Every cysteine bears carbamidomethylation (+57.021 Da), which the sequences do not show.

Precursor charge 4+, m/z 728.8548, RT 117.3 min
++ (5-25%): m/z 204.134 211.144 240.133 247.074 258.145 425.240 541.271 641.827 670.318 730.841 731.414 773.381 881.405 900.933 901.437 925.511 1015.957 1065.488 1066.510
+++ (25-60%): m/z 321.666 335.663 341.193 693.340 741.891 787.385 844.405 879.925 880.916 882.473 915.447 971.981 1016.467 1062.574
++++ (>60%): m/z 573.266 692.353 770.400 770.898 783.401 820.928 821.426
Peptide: KEEWPLVDDCTGVTGYHEQLTIHGK
Confidence in the match: 99%
Modified residues: only the fixed ones
Molecular formula: C128H194N34O42S
Calculated monoisotopic mass: 2911.3811 Da
Protein match: Phosphatidylinositol 4,5-bisphosphate 3-kinase catalytic subunit gamma isoform (PIK3CG, P48736)
Protein positions: 320-344
Species: Homo sapiens
Measured neutral mass: 2911.390 Da
Stretches of unproven order: K1-E2, E3-W4, G15-Y16, E18-I22, G24-K25
Peak identities: 204.134 [y2] | 211.144 [internal-PL] | 240.133 [b2-H2O] | 258.145 [b2] | 335.663 [b5(2+)] | 341.193 [y3] | 425.240 [internal-PLVD] | 573.266 [b4] | 641.827 [y11(2+)] | 670.318 [b5] | 692.353 [y12(2+)] | 741.891 [y13(2+)] | 770.400 [y14(2+)] | 770.898 [y14(2+) 13C] | 783.401 [b6] | 820.928 [y15(2+)] | 821.426 [y15(2+) 13C] | 882.473 [b7] | 900.933 [y16(2+)] | 901.437 [y16(2+) 13C] | 925.511 [y8] | 1015.957 [y18(2+)] | 1016.467 [y18(2+) 13C] | 1062.574 [y9] | 1065.488 [y19(2+)]

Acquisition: This sample is of Homo sapiens origin. The sample: material: peripheral blood mononuclear cell nuclear extract; treatment: none (nuclear proteome); extract: nuclear extract, FASP digest; method: label-free, SAX fractionation; fraction: SAX pH 4. The peptides result from digestion with trypsin. Spectra were acquired by HCD fragmentation.